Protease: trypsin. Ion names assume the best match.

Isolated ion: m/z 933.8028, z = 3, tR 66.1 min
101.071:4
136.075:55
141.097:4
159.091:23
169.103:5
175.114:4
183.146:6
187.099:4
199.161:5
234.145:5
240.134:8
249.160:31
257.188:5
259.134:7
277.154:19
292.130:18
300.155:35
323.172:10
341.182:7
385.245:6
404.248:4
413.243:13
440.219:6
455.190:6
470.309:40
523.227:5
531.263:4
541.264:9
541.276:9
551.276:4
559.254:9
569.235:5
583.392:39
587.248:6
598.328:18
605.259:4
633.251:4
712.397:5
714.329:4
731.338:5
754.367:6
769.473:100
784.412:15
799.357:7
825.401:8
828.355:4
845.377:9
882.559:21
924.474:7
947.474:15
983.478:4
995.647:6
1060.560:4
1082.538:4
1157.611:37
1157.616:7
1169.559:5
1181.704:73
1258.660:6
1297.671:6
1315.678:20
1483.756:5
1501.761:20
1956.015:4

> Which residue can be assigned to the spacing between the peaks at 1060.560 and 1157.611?
Peak-to-peak difference 97.051; matches proline (P), residue mass 97.053.

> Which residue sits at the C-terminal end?
It is lysine (K).

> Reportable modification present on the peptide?
No, none.

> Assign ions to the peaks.
mz,ion
234.15,y2 +SK
404.25,y4 +AV
598.33,y6 +GH
784.41,y7 +W
947.47,y8 +Y
1060.56,y9 +L
1157.61,y10 +P
1258.66,y11 +T
1315.68,y12 +G
1501.76,y13 +W
277.15,b2 +LY
440.22,b3 +Y
731.34,b5 +QY
845.38,b6 +N
1297.67,y12-18
1483.76,y13-18
828.36,b6-17
249.16,a2
240.13,internal-PAA
341.18,internal-PAAT
455.19,internal-YYQ
569.24,internal-YQYN
754.37,internal-PLYWGH
101.07,imm. Q
136.08,imm. Y
159.09,imm. W

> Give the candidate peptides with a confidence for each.
LYYQYNPAATIWGTPLYWGHAVSK
Confidence in the match: 0.99
Other possibilities: none

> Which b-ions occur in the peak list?
b2, b3, b5 and b6.

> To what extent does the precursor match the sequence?
Error in ppm: +0.3 (calculated m/z 933.8025).

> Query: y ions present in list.
y2, y4, y6, y7, y8, y9, y10, y11, y12 and y13.